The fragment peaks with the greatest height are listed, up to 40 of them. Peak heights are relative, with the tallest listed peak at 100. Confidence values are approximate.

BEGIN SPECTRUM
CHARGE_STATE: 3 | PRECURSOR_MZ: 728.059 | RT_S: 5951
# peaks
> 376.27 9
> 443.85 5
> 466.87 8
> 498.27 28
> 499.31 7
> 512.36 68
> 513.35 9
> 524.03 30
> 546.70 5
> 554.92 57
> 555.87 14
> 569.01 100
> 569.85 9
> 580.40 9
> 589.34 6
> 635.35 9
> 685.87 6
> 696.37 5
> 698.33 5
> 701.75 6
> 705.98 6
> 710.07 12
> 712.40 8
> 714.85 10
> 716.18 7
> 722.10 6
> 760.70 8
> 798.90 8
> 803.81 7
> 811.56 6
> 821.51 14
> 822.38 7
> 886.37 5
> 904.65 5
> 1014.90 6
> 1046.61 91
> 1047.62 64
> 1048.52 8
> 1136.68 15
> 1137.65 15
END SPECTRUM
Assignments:
mz,ion
376.27,y1 +K(tmt)
635.35,y4 +GSD
821.51,y5 +W
1046.61,y7 +PQ
524.03,y7++
580.40,y8++ +I
589.34,b3 +(tmt)-FVI
443.85,b5++ +HC(cam)
512.36,b6++ +H
1136.68,b7 +I
569.01,b7++
722.10,precursor-H2O+++
822.38,y5 isotope
1047.62,y7 isotope
Peptide: (tmt)-FVIHC(cam)HIPQWGSDK(tmt), probability 0.99
Share of listed intensity explained: 62%
Backbone bonds with an ion: 7 of 13
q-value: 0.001
Species: Homo sapiens
Measured neutral mass: 2181.155 Da
Order not fixed by the main ion series: F1-I3, H4-C5, P8-Q9, G11-D13

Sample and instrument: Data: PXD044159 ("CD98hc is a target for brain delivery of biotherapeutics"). This sample is of Homo sapiens origin. Proteins were subjected to digestion with trypsin. Instrument: Orbitrap Fusion; fragmentation: CID. Low-resolution MS/MS; allow 0.5 m/z on fragment masses.